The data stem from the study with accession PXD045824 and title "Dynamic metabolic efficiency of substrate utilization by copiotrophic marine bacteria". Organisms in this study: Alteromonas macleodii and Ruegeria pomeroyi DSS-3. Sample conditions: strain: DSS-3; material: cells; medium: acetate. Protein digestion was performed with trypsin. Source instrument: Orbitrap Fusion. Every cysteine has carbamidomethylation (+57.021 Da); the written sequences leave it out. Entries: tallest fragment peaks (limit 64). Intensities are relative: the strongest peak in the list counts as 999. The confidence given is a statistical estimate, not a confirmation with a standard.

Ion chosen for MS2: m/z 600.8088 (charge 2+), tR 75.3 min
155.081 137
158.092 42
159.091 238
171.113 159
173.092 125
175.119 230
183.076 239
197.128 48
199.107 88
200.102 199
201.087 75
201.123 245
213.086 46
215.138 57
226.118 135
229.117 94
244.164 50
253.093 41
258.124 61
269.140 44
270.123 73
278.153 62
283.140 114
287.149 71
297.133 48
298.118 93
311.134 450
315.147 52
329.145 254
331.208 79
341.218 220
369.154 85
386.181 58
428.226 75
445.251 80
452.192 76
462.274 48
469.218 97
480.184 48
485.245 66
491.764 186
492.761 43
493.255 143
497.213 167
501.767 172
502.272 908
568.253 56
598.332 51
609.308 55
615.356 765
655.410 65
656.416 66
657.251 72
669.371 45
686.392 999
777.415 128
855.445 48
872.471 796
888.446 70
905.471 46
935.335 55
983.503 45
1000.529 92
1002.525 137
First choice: EAQWALGNGVR
Match probability: 99%
Alternative assignments: nothing close
Mods: none; Calculated monoisotopic mass: 1199.6047 Da; Intensity explained: 67%; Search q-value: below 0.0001; Precursor neutral mass: 1199.603 Da
Peak annotations: 175.12 = y1; 331.21 = y3; 445.25 = y4; 502.27 = y5; 615.36 = y6; 686.39 = y7; 872.47 = y8; 1000.53 = y9; 201.09 = b2; 329.15 = b3; 158.09 = y1-NH3; 428.23 = y4-NH3; 485.25 = y5-NH3; 598.33 = y6-NH3; 669.37 = y7-NH3; 855.45 = y8-NH3; 983.50 = y9-NH3; 183.08 = b2-H2O; 311.13 = b3-H2O; 497.21 = b4-H2O; 568.25 = b5-H2O; 173.09 = a2; 171.11 = int. LG; 200.10 = int. AQ; 258.12 = int. WA; 287.15 = int. QW-CO; 315.15 = int. QW; 386.18 = int. AQW; 159.09 = Imm-W